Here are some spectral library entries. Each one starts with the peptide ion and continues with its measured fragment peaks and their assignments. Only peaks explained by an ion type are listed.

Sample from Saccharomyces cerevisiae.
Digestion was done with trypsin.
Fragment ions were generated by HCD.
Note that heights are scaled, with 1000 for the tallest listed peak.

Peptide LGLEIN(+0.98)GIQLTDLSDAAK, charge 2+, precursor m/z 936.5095
```text
129.103 -> 31 <y1-H2O+>
143.119 -> 64 <a2+>
147.114 -> 57 <y1+>
171.114 -> 151 <b2+>
197.130 -> 40 <internal LT-H2O>
215.141 -> 88 <internal LT>
218.152 -> 55 <y2+>
242.152 -> 30 <internal IQ>
243.136 -> 206 <internal LE>
284.199 -> 250 <b3+>
286.142 -> 54 <internal IN(+0.98)G>
289.189 -> 82 <y3+>
300.158 -> 254 <internal GLE>
338.211 -> 29 <internal LEI-H2O>
356.222 -> 49 <internal LEI>
385.248 -> 216 <a4+>
395.233 -> 101 <b4-H2O+>
404.218 -> 73 <y4+>
413.243 -> 750 <b4+>
414.202 -> 36 <internal N(+0.98)GIQ>
491.251 -> 173 <y5+>
498.334 -> 197 <a5+>
526.329 -> 116 <b5+>
604.336 -> 162 <y6+>
623.346 -> 29 <b6-H2O+>
641.358 -> 43 <b6+>
673.849 -> 37 <y13++>
680.368 -> 39 <b7-H2O+>
698.380 -> 68 <b7+>
719.364 -> 157 <y7+>
730.392 -> 230 <y14++>
811.463 -> 40 <b8+>
820.412 -> 304 <y8+>
927.506 -> 39 <precursor-H2O++>
933.496 -> 282 <y9+>
1043.545 -> 37 <y10-H2O+>
1044.532 -> 132 <y10-NH3+>
1061.556 -> 375 <y10+>
1174.641 -> 146 <y11+>
1231.663 -> 269 <y12+>
1328.683 -> 78 <y13-H2O+>
1346.692 -> 1000 <y13+>
1441.765 -> 39 <y14-H2O+>
1459.776 -> 298 <y14+>
1588.819 -> 55 <y15+>
```
Probability correct: 99%

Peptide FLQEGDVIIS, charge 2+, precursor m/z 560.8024
```text
84.046 -> 22 <imm. E-H2O>
86.098 -> 1000 <imm. L/I>
101.072 -> 30 <imm. Q>
102.056 -> 29 <imm. E>
106.051 -> 51 <y1+>
120.083 -> 62 <imm. F>
201.127 -> 90 <y2-H2O+>
219.138 -> 156 <y2+>
233.169 -> 49 <a2+>
242.154 -> 21 <internal LQ>
261.164 -> 40 <b2+>
389.225 -> 41 <b3+>
401.174 -> 29 <internal EGDV>
430.164 -> 46 <internal QEGD>
518.270 -> 25 <b4+>
672.310 -> 25 <b6-H2O+>
690.321 -> 91 <b6+>
761.396 -> 43 <a7+>
772.365 -> 30 <b7-NH3+>
789.391 -> 129 <b7+>
902.477 -> 48 <b8+>
```
Probability correct: 99%